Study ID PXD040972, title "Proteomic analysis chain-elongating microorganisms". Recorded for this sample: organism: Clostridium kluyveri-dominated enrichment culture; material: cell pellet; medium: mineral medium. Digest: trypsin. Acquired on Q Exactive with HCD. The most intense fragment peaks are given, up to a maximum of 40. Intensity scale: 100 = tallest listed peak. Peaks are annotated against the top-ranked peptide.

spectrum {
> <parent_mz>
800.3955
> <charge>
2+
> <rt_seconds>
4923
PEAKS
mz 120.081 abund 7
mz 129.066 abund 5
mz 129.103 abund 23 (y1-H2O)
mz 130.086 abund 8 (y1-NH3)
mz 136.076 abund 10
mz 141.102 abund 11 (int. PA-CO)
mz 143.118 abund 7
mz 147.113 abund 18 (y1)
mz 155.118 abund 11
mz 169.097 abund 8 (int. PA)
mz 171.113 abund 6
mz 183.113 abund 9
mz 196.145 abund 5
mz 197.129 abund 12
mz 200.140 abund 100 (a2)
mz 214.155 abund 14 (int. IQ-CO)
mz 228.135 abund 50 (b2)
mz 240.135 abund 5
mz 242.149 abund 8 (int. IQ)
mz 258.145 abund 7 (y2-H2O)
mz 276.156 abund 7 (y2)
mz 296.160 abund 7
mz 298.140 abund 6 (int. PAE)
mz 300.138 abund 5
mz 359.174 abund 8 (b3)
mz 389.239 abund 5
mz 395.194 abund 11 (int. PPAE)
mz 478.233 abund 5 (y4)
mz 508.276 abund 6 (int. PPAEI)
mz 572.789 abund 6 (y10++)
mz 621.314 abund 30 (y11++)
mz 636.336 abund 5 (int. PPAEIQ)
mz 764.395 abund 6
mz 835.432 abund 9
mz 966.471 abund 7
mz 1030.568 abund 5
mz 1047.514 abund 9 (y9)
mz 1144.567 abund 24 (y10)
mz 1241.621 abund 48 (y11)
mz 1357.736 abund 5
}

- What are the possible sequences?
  {"NIMPPAEIQQAMEK": "99%"}

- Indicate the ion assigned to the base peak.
  The peak at m/z 200.140 comes from a2, that is, the first 2 residues (NI), charge 1+, minus CO.